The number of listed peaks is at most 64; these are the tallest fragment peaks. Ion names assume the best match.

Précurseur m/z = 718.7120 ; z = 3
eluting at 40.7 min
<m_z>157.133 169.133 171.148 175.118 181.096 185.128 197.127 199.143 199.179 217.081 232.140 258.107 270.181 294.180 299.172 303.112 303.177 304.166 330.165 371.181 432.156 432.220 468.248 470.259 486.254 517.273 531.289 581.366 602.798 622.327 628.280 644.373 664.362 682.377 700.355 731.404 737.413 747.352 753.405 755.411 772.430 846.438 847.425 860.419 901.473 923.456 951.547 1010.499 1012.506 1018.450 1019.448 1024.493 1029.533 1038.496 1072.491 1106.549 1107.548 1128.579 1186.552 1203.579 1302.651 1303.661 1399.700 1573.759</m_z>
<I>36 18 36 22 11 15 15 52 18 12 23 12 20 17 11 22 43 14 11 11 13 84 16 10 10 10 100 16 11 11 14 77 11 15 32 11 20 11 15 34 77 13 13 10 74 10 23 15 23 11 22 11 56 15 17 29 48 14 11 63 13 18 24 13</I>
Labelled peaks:
y5	531.29
y4	432.22
y6	644.37
y7	772.43
y8	901.47
y10	1203.58
y9	1029.53
b2	199.14
y3	303.18
a2	171.15
y7-NH3	755.41
y12^2	700.36
y12	1399.70
y9-NH3	1012.51
b10	951.55
y2	232.14
C(+71.04)Q internal	303.11
y1	175.12
b8-H2O	737.41
b3	270.18
PV-CO internal	169.13
y11 M+1	1303.66
b6	581.37
PV internal	197.13
PVC(+71.04)QE internal	628.28
C(+71.04)QE internal	432.16
y11	1302.65
y14	1573.76
QE internal	258.11
y10-NH3	1186.55
EQLV internal	470.26
PTISS internal	486.25
Candidates, best first:
- VVAPTISSPVC(+71.04)QEQLVEAGR | 0.90
Mods: propionamide on C11 | Error: -0.4 ppm | Intensity explained: 68% | Cleavages seen: 15 of 19 | Measured neutral mass: 2153.114 Da | Stretches of unproven order: P4-I6

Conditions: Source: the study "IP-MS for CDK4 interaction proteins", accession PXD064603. The sample was prepared from Homo sapiens. The sample: strain: HEK-293T; material: cells; genotype: Flag empty vector; treatment: anti-Flag immunoprecipitation; time: 48 h after transfection; extract: Flag M2-agarose pull-down, SDS-PAGE. Proteolysis: trypsin. Instrument: Orbitrap Fusion Lumos (fragmentation by HCD).